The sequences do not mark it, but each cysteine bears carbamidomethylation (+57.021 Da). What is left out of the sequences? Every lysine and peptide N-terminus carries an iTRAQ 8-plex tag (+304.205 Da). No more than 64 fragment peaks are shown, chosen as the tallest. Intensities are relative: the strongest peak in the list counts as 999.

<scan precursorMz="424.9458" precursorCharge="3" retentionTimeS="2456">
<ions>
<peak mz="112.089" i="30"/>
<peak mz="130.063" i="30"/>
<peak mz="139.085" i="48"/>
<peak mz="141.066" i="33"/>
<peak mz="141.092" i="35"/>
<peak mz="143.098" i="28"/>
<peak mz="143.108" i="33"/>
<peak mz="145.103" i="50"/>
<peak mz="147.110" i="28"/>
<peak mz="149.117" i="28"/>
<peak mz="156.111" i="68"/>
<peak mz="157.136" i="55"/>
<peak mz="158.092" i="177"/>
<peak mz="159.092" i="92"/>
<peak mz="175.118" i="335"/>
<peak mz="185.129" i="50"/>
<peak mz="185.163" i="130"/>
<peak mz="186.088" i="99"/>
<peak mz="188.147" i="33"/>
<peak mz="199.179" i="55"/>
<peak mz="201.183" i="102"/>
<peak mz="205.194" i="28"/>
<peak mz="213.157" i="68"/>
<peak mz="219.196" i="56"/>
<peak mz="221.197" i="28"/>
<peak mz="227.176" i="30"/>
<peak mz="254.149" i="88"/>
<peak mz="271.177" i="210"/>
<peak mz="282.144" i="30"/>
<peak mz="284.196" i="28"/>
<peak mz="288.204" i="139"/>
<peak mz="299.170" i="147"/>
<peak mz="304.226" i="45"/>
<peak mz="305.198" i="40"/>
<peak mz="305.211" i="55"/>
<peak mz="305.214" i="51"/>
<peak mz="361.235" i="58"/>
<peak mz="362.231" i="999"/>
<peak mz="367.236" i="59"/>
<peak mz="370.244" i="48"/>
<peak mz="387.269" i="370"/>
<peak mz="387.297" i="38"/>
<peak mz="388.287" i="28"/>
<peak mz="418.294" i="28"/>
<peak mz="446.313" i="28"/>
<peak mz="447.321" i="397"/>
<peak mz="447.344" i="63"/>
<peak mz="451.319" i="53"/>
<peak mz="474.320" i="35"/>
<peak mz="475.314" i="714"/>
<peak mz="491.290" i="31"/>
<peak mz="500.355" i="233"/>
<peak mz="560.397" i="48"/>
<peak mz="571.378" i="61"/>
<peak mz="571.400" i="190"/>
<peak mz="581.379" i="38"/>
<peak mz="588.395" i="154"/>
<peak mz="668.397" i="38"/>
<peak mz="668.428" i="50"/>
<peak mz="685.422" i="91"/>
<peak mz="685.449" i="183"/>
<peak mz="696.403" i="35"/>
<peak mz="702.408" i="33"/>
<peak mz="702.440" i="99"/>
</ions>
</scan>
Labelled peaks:
158.092,y1-NH3
175.118,y1
185.163,int. IV-CO
213.157,int. IV
271.177,y2-NH3
284.196,int. AIV
288.204,y2
299.170,int. LNA
305.211,cleaved tag
362.231,b1
370.244,y3-NH3
387.269,y3
447.321,a2
475.314,b2
500.355,y4
560.397,a3
571.400,y5
588.395,b3
668.397,y6-NH3
685.422,y6
702.440,b4
Call: GLLNAIVIR [secure, 99%]
PTMs: only the fixed ones | Backbone bonds with an ion: 8 of 8 | Protein: Ornithine aminotransferase (OAT, A0ABI7WPD1) | Protein positions: 423-431 | Observed mass: 1271.816 Da | Residues whose order the peaks leave open: none

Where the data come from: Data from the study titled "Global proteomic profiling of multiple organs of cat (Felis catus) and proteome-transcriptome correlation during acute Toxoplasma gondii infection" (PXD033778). Taxon: Felis catus. Sample conditions: time: 7 days post-infection. Peptides were produced with trypsin as the protease. Instrument of acquisition: TripleTOF 5600.